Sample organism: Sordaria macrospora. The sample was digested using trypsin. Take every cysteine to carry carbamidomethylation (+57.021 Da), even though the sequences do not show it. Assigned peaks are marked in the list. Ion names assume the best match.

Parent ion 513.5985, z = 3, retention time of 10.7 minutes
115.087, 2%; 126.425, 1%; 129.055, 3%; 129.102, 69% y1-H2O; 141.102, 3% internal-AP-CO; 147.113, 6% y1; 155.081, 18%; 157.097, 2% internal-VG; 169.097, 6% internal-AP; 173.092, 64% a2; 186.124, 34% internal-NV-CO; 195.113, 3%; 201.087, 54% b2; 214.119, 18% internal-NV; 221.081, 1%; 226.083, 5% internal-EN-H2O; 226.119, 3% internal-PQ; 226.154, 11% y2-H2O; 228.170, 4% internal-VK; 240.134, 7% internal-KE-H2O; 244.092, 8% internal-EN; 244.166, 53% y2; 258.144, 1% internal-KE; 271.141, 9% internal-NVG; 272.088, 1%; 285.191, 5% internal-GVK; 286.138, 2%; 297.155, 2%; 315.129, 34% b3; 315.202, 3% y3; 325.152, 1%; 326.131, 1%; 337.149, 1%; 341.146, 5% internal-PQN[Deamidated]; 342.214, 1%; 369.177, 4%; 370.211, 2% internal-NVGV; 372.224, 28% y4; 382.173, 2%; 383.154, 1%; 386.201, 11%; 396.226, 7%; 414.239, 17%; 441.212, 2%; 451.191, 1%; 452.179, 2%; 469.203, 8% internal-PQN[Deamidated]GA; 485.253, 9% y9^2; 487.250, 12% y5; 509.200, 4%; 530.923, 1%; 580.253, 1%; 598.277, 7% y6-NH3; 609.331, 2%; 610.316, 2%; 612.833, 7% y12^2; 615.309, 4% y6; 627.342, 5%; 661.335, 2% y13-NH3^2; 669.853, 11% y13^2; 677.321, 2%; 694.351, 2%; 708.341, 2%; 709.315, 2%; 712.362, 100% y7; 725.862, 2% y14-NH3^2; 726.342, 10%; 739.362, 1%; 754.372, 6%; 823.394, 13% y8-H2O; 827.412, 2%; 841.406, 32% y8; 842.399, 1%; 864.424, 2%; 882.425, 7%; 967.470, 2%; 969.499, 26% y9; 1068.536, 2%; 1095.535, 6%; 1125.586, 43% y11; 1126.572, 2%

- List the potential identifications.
  AENVGVKEPQN[Deamidated]GAPK
Confidence: near certain

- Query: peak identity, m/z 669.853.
  Ion: y13^2. m/z: 669.853. Corresponds to the last 13 residues (NVGVKEPQNGAPK), charge 2+.

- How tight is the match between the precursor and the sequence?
  Calc. m/z 513.5985, error 0.0 ppm.

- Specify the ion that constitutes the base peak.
  m/z 712.362 represents y7, namely the last 7 residues (PQNGAPK), charge 1+.